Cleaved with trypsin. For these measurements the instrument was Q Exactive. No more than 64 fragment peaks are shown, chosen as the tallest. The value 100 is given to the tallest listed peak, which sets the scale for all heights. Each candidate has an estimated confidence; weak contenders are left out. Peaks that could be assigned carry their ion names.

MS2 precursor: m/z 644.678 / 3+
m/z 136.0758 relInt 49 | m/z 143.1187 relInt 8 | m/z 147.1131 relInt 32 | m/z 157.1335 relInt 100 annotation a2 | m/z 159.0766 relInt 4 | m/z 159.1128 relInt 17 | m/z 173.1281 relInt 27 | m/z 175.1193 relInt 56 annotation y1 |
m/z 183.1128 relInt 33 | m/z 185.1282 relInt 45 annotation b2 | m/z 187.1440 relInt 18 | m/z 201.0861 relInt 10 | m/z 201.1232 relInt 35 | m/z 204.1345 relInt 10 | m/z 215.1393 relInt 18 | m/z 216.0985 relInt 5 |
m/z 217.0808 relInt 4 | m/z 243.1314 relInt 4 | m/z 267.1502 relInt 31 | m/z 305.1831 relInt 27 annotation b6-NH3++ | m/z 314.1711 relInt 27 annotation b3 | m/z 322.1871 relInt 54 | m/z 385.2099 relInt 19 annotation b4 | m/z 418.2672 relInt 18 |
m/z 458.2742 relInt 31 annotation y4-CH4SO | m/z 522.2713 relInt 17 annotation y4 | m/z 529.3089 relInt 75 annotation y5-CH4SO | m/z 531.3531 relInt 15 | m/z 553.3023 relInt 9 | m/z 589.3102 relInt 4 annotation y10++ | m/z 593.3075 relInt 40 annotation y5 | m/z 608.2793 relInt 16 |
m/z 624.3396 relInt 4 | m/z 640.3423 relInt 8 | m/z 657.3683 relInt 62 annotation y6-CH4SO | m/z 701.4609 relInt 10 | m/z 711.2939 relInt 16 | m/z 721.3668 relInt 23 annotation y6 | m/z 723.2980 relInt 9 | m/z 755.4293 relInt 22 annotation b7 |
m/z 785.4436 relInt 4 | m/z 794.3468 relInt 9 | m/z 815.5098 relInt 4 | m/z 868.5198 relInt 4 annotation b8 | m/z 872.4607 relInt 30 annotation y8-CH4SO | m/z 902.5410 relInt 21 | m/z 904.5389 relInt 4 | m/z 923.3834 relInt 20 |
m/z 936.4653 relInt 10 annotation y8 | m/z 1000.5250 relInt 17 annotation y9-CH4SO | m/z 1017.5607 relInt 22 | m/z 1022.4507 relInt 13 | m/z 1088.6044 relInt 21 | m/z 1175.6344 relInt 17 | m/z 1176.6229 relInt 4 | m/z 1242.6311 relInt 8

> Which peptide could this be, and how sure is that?
* ALEALKEIQSQQATVM[Oxidation]R	99%

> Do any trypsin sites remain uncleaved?
The enzyme failed to cut after K6, giving a count of 1.

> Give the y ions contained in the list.
y1, y4, y5, y6, y8 and y10.

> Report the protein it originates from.
Calcium-transporting ATPase 1, endoplasmic reticulum-type (ECA1, P92939), residues 140 to 156 (not unique: other genes encoding it, 6).

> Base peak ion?
That peak, m/z 157.1335, is a2: the first 2 residues (AL), charge 1+, minus CO.